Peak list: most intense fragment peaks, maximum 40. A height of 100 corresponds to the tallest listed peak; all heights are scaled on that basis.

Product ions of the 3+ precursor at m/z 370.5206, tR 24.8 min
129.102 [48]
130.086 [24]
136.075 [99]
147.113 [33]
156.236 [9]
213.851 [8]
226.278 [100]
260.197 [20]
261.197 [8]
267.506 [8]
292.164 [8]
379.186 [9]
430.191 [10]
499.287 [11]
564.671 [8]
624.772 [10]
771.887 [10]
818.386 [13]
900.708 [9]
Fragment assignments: {"y1": 147.11, "y2": 260.20, "y7": 818.39, "b2": 292.16, "y1-H2O": 129.10, "y1-NH3": 130.09, "y4-H2O": 499.29, "internal KADD": 430.19, "immonium Y": 136.08}
Plausible peptides:
  YKADDEQLK, probability 90%
PTMs: none
Chemical formula: C48H76N12O18
Calculated monoisotopic mass: 1108.5401 Da
Mass error: -0.1 ppm
Backbone bonds with an ion: 3 of 8
Observed mass: 1108.540 Da

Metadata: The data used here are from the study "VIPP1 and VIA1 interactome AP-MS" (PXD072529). Organisms in this study: Synechocystis sp. PCC 6803 and Chlamydomonas reinhardtii. Conditions of this sample: extract: co-immunoprecipitation eluate, in-gel trypsin digest. Proteolytic enzyme: trypsin. These are HCD spectra.